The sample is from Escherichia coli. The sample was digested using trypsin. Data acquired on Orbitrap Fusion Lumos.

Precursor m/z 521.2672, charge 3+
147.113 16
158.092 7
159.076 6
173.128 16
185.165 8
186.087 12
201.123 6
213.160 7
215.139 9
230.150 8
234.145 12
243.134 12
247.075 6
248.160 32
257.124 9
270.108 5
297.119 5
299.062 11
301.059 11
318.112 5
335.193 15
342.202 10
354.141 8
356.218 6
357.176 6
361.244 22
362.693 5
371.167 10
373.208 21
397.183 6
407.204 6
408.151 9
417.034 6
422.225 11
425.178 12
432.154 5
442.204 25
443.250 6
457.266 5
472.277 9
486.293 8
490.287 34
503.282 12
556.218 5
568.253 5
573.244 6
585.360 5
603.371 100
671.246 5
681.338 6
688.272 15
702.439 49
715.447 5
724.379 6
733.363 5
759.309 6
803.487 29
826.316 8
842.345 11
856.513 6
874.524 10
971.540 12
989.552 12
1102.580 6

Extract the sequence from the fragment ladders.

The neutral mass calculated from the precursor m/z 521.2672 and charge 3+ is 1560.780 Da.

y series | from C-terminus | start H2O + H+ (19.018):
y1 147.113: +128.095 = K
y2 248.160: +101.047 = T
y3 361.244: +113.084 = L/I
y4 490.287: +129.043 = E
y5 603.371: +113.084 = L/I
y6 702.439: +99.068 = V
y7 803.487: +101.048 = T
y8 874.524: +71.037 = A
y9 989.552: +115.028 = D
Step from the final y ion to the whole peptide (MH+): 572.24 = a gap, not read here

b ions: N-terminus first, starting mass one proton (1.007):
b(n) 257.124: +256.117 = tentatively Q + Q
b(n) 371.167: +114.043 = N
b(n) 442.204: +71.037 = A
b(n) 573.244: +131.040 = M
b(n) 688.272: +115.028 = D
b(n) 759.309: +71.037 = A

The steps fix [gap 256.117]NAMDATVLELTK, where a mass stands for residues that they leave open. Read L as L or I.

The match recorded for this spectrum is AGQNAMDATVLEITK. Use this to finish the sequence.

- AGQ: calculated 256.117, observed 256.117
Total: 1560.782 Da calculated, 1560.780 Da from the precursor.

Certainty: 99%
Fragment annotation: [(147.11, "y1"), (248.16, "y2"), (361.24, "y3"), (490.29, "y4"), (603.37, "y5"), (702.44, "y6"), (803.49, "y7"), (874.52, "y8"), (989.55, "y9"), (257.12, "b3"), (371.17, "b4"), (442.20, "b5"), (573.24, "b6"), (688.27, "b7"), (759.31, "b8"), (230.15, "y2-H2O"), (472.28, "y4-H2O"), (585.36, "y5-H2O"), (856.51, "y8-H2O"), (971.54, "y9-H2O"), (1102.58, "y10-H2O"), (354.14, "b4-NH3"), (425.18, "b5-NH3"), (556.22, "b6-NH3"), (671.25, "b7-NH3"), (842.35, "b9-H2O"), (158.09, "int(GQ-CO)"), (173.13, "int(TV-CO)"), (185.17, "int(VL-CO)"), (186.09, "int(GQ)"), (201.12, "int(TV)"), (213.16, "int(VL)"), (215.14, "int(IT)"), (243.13, "int(LE)"), (247.08, "int(MD)"), (318.11, "int(AMD)"), (342.20, "int(VLE)"), (356.22, "int(LEI)"), (432.15, "int(NAMD)"), (443.25, "int(TVLE)"), (457.27, "int(LEIT)")]